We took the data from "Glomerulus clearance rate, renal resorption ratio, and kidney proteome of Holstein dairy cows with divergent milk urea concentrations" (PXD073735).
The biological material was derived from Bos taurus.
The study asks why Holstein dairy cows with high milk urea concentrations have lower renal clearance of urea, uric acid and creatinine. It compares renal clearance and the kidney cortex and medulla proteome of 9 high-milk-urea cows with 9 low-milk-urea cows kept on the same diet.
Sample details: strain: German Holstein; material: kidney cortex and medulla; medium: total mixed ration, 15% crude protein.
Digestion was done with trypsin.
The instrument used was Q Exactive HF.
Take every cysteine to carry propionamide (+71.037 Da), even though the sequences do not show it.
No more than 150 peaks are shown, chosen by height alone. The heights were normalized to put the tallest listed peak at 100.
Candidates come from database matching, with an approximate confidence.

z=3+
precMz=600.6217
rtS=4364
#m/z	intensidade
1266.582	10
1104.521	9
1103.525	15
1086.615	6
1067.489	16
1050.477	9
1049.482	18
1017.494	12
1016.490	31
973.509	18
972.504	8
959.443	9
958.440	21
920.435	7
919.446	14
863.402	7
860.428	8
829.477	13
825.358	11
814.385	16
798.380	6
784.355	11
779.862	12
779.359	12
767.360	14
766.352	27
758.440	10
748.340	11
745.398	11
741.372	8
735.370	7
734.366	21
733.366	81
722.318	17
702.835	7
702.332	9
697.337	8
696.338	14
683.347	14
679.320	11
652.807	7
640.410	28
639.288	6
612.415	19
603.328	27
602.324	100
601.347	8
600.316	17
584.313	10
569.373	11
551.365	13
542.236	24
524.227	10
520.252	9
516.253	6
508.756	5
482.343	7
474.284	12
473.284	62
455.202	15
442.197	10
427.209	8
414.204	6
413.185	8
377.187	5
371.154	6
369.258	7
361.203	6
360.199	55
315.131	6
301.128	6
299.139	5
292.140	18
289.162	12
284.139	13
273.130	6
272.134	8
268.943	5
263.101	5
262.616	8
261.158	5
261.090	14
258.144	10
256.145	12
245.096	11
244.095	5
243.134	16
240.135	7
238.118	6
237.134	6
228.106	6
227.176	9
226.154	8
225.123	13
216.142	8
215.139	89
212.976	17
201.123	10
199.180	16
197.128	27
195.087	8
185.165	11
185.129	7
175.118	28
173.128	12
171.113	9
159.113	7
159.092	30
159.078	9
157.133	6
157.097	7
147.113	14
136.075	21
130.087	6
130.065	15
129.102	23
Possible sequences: {"ELPGHYSPWMEIANR": 0.99}
PTMs: none
Monoisotopic mass: 1798.8461 Da
Share of listed intensity explained: 60%
Backbone bonds with an ion: 12 of 14
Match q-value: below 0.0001
Protein: Indoleamine 2,3-dioxygenase 2 (IDO2, E1BPE1)
Location: 35-49
Neutral mass: 1798.843 Da
Order not shown by the fragments: E1-L2, P3-G4
Annotated peaks: 136.075: Imm-Y; 157.133: internal IA-CO; 159.092: Imm-W; 175.118: y1; 185.129: internal IA; 195.087: internal GH; 215.139: a2; 216.142: a2 iso1; 225.123: b2-H2O; 243.134: b2; 256.145: internal PW-CO; 261.090: internal ME; 272.134: y2-NH3; 284.139: internal PW; 289.162: y2; 292.140: internal PGH; 301.128: internal HY; 360.199: y3; 361.203: y3 iso1; 455.202: internal PGHY; 473.284: y4; 474.284: y4 iso1; 508.756: y8++; 516.253: b5-H2O; 542.236: internal PGHYS; 584.313: y5-H2O; 602.324: y5; 603.328: y5 iso1; 639.288: internal PGHYSP; 679.320: b6-H2O; 702.332: y11++; 702.835: y11++ iso1; 722.318: y12-NH3++; 733.366: y6; 734.366: y6 iso1; 735.370: y6 iso2; 766.352: b7-H2O; 767.360: b7-H2O iso1; 779.359: y13++; 779.862: y13++ iso1; 784.355: b7; 863.402: b8-H2O; 919.446: y7; 1016.490: y8; 1017.494: y8 iso1; 1049.482: b9-H2O; 1050.477: b9-H2O iso1; 1067.489: b9; 1103.525: y9; 1104.521: y9 iso1; 1266.582: y10